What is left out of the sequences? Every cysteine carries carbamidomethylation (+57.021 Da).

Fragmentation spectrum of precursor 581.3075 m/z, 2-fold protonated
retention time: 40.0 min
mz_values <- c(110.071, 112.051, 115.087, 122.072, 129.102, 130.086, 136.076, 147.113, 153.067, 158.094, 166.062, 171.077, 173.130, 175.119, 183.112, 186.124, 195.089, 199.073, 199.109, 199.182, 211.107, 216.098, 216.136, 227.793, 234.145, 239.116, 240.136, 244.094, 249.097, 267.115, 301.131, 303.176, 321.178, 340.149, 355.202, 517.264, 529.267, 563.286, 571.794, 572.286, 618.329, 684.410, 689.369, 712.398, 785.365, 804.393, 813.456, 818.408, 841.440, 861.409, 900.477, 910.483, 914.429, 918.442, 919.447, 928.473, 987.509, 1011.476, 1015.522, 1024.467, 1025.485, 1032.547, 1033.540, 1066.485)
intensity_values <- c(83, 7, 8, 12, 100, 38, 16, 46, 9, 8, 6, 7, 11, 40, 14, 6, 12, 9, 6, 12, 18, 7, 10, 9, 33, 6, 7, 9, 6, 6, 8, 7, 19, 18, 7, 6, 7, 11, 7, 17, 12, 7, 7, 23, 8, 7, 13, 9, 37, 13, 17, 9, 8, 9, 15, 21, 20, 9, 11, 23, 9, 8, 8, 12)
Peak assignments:
y1-H2O 129.102
y1-NH3 130.086
y1 147.113
a2 199.182
y2-H2O 216.136
y2 234.145
y3 321.178
b6 712.398
b7 841.440
a8 900.477
b8 928.473
Ranking: {"LLREAEESSK": "good"}
Modified residues: none | Calculated monoisotopic mass: 1160.6037 Da | Precursor mass error: -2.8 ppm | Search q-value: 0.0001 | Organism: Mus musculus | Neutral mass: 1160.600 Da

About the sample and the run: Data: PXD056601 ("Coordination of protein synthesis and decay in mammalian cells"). The sample was obtained from Mus musculus. The sample was digested using trypsin. Setup: Orbitrap Exploris 480, HCD.